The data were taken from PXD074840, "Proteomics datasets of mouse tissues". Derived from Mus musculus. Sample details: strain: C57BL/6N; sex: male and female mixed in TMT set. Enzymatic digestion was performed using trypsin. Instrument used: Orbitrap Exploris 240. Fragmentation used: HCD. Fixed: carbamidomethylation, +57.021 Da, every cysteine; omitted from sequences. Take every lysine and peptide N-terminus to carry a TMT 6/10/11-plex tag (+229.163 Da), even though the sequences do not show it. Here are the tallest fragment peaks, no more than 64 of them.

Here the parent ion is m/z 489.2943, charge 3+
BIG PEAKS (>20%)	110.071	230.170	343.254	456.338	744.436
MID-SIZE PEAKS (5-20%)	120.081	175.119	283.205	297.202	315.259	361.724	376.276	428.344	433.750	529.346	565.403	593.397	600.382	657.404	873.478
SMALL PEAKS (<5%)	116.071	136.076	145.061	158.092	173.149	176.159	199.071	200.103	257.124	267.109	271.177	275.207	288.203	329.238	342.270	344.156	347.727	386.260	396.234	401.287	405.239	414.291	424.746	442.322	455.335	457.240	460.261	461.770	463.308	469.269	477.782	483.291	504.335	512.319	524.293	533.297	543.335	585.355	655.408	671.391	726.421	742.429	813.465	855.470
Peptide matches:
  IIHESGAQILR 99%
Modified residues: only the fixed ones
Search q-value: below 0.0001
Source protein: Aspartate dehydrogenase domain-containing protein (Aspdh, Q9DCQ2)
Residues: 83-93
Protein's organism: Mus musculus
Stretches of unproven order: none
Interpreted peaks: imm. H 110.071, b2 456.338, y7 744.436, b1 343.254, whole tag 230.170, y1 175.119, y6 657.404, b3²⁺ 297.202, y8 873.478, b3 593.397, a1 315.259, y4 529.346, b4²⁺ 361.724, a3 565.403, b6²⁺ 433.750, a2 428.344, y5 600.382, y4-NH3 512.319, y3 401.287, internal SGAQ 344.156, y2 288.203, y8-H2O 855.470, b7²⁺ 469.269, y2-NH3 271.177, b7-H2O²⁺ 460.261, b8²⁺ 533.297, internal GAQ 257.124, b6-H2O²⁺ 424.746, y1-NH3 158.092, b5²⁺ 405.239, b5-H2O²⁺ 396.234, internal HE 267.109, internal AQ 200.103, precursor-H2O³⁺ 483.291, y7-H2O 726.421, b8-H2O²⁺ 524.293, internal SG 145.061